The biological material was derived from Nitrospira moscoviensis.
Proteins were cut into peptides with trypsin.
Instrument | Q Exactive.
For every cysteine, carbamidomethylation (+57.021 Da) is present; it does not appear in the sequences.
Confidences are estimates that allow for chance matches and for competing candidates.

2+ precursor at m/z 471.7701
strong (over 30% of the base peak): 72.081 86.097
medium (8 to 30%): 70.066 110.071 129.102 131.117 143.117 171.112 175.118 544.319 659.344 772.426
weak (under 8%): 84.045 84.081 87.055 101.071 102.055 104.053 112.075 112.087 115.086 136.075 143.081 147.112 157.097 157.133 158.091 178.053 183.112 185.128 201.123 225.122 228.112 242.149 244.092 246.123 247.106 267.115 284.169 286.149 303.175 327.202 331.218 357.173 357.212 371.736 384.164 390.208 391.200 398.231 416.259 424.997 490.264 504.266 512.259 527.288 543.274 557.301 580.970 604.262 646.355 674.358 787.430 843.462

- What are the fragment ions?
  y1 +R	175.12
y2 +Q	303.18
y3 +L	416.26
y4 +Q	544.32
y5 +D	659.34
y6 +L	772.43
y7 +A	843.46
b2 +VA	171.11
y1-NH3	158.09
y2-NH3	286.15
a2	143.12
int(AL-CO)	157.13
int(AL)	185.13
int(QL)	242.15
int(DQ)	244.09
int(LDQ)	357.17
imm(V)	72.08
imm(Q-NH3)	84.05
imm(L/I)	86.10
imm(Q)	101.07
imm(R-NH3)	112.09

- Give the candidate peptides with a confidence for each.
  VALDQLQR (confidence 99%)